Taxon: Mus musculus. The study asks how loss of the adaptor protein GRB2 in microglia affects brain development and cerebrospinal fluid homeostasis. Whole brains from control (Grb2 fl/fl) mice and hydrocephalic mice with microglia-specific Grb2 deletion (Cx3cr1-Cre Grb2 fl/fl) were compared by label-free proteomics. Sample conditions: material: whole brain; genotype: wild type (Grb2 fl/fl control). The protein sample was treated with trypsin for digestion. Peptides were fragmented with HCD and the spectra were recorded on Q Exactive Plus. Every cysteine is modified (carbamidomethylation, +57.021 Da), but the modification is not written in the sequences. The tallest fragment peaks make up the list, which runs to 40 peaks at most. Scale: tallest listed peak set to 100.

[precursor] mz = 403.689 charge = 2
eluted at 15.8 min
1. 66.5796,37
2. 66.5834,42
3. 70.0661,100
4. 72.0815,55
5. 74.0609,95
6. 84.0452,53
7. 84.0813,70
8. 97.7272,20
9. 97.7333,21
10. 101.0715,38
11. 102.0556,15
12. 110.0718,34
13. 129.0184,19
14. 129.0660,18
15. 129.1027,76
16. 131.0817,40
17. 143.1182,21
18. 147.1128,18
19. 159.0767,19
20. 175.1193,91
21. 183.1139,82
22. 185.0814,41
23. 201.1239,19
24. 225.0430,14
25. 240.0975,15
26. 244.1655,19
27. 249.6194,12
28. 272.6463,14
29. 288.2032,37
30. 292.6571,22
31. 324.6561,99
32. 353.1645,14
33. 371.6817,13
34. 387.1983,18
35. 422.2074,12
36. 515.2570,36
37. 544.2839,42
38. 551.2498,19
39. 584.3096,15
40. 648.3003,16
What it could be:
* TGPEM(ox)QK, confident
Modified residues: oxidation on M5; Formula: C32H55N9O13S; Monoisotopic mass: 805.3640 Da; Share of listed intensity explained: 49%; Cleavages seen: 5 of 6; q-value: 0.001; Source protein: Multiple inositol polyphosphate phosphatase 1 (Minpp1, Q9Z2L6); Species: Mus musculus; Precursor neutral mass: 805.363 Da; Order taken from the database: M5-Q6
Fragment annotation:
70.0661: Imm-P
74.0609: a(1)
84.0452: Imm-E-H2O
84.0813: Imm-K-NH3
101.0715: Imm-Q
102.0556: Imm-E
129.1027: y(1)-H2O
131.0817: a(2)
147.1128: y(1)
159.0767: b(2)
292.6571: y(5)-CH4SO++
324.6561: y(5)++
353.1645: y(6)++
422.2074: y(3)
551.2498: y(4)
648.3003: y(5)